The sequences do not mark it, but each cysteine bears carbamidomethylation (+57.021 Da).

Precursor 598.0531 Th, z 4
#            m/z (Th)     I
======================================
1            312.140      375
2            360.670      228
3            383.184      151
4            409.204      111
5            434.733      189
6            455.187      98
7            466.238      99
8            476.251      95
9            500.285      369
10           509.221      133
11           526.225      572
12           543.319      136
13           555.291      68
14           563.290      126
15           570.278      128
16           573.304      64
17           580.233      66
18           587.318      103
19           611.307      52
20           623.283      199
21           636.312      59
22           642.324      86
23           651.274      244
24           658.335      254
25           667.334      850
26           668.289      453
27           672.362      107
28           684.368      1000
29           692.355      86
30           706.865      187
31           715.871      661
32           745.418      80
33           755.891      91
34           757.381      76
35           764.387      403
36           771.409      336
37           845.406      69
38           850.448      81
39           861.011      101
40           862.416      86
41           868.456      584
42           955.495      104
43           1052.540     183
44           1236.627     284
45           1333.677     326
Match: AAPQDNAPPPPPPSPSPSPSPQGAK
Confidence: 0.99
Molecular formula: C105H161N29O35
Explained intensity: 79%
Cleavages seen: 13 of 24
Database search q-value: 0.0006
Neutral mass: 2388.183 Da
What each peak is:
434.733	y9++
455.187	internal PQDN
476.251	internal PPPPS
500.285	y5
526.225	internal PQDNA
570.278	y12++
573.304	internal PPPPPS
580.233	b6-NH3
587.318	y6
623.283	internal PQDNAP
651.274	b7-NH3
658.335	y14-H2O++
667.334	y14++
668.289	b7
684.368	y7
706.865	y15-H2O++
715.871	y15++
755.891	y16-NH3++
764.387	y16++
771.409	y8
850.448	y9-H2O
862.416	b9
868.456	y9
955.495	y10
1052.540	y11
1236.627	y13
1333.677	y14

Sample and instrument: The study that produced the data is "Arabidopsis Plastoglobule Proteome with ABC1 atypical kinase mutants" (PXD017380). This one is from Arabidopsis thaliana. Recorded for this sample: strain: Col-0; time: 2.5 weeks growth; medium: soil, 16 hour photoperiod. The proteins had been digested by trypsin. Analysis was carried out on Q Exactive.